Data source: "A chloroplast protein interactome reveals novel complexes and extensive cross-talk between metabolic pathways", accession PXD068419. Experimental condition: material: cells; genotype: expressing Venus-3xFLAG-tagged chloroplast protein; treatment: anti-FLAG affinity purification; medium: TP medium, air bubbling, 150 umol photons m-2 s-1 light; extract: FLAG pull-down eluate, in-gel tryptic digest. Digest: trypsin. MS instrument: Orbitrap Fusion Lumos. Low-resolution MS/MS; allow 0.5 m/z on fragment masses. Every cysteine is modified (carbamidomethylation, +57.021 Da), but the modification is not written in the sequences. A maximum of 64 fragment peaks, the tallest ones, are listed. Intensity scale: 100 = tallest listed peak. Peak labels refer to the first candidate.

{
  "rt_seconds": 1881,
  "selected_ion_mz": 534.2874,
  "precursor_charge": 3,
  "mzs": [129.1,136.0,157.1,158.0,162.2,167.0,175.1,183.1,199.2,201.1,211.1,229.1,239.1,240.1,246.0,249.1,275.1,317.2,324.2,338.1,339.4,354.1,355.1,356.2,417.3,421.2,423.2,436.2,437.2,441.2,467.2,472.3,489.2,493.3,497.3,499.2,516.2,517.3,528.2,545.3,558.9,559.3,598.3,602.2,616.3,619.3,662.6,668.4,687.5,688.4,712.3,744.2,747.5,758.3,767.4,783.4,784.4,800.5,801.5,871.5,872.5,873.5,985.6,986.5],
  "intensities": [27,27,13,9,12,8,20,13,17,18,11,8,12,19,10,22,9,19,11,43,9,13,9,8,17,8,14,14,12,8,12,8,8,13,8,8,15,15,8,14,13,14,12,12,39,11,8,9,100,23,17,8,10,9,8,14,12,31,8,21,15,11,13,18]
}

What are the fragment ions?
y1-H2O = 157.1, y1 = 175.1, a2 = 229.1, b2-H2O = 239.1, b2-NH3 = 240.1, b3-H2O = 354.1, y3 = 417.3, y8++ = 436.2, b4-H2O = 467.2, y9++ or b9++ = 493.3, y4 = 545.3, y10++ = 559.3, b5-H2O or y5-H2O = 598.3, y5 = 616.3, y6 = 687.5, y6 iso1 = 688.4, b6-H2O = 712.3, y7 = 800.5, y7 iso1 = 801.5, y8 = 871.5, y8 iso1 = 872.5, y9 = 985.6

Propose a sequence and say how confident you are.
QQDIMNAIAAKLER - 99%